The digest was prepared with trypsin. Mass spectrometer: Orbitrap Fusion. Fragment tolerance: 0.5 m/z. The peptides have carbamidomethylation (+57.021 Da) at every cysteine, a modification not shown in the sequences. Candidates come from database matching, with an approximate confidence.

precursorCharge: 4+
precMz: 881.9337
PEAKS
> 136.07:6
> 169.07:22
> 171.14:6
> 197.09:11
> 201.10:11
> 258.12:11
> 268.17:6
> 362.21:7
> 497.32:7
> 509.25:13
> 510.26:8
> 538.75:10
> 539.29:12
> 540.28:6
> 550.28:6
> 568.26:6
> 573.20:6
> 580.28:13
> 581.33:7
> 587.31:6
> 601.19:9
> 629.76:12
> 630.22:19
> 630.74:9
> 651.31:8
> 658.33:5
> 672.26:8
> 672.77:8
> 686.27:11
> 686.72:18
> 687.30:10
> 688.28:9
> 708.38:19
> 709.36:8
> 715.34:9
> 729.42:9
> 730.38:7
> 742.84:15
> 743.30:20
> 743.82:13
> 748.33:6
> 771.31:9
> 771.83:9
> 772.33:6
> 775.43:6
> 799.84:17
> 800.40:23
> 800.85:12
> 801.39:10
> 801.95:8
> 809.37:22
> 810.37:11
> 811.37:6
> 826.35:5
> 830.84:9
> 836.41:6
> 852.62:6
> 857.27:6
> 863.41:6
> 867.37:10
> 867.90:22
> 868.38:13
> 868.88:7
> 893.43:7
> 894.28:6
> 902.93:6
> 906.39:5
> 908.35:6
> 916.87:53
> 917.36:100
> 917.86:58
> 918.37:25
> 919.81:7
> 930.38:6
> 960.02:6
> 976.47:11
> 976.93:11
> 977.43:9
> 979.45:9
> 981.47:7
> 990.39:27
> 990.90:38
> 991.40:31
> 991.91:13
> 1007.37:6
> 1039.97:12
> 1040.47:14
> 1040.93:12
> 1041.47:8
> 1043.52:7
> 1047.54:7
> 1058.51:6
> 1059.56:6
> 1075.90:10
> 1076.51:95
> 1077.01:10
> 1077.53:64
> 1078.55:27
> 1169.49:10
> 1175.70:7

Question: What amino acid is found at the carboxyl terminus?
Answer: Lysine [K].

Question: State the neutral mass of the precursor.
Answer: The expression (m/z − 1.00728) × 4 evaluates to 3523.706 Da.

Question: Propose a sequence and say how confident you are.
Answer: GGSMHMFSATHNLLGGYAFVAEGIPVATGAAFQSK - very high, 99%

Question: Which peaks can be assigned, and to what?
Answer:
m/z 362.21: y3
m/z 509.25: y4
m/z 580.28: y5
m/z 651.31: y6
m/z 708.38: y7
m/z 809.37: y8
m/z 979.45: y10
m/z 1076.51: y11
m/z 538.75: y11(2+)
m/z 601.19: b6
m/z 748.33: b7
m/z 906.39: b9
m/z 1007.37: b10
m/z 629.76: b12(2+)
m/z 686.27: b13(2+)
m/z 742.84: b14(2+)
m/z 771.31: b15(2+)
m/z 799.84: b16(2+)
m/z 917.36: b18(2+)
m/z 990.90: b19(2+)
m/z 1040.47: b20(2+)
m/z 1075.90: b21(2+)
m/z 863.41: y9-NH3
m/z 1058.51: y11-H2O
m/z 136.07: immonium Y
m/z 709.36: y7 isotope
m/z 810.37: y8 isotope

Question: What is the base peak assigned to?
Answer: m/z 917.36, ion b18(2+), the first 18 residues (GGSMHMFSATHNLLGGYA), charge 2+.

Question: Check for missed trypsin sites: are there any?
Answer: No.

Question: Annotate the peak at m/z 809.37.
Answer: At m/z 809.37: y8, corresponding to the last 8 residues (TGAAFQSK), charge 1+.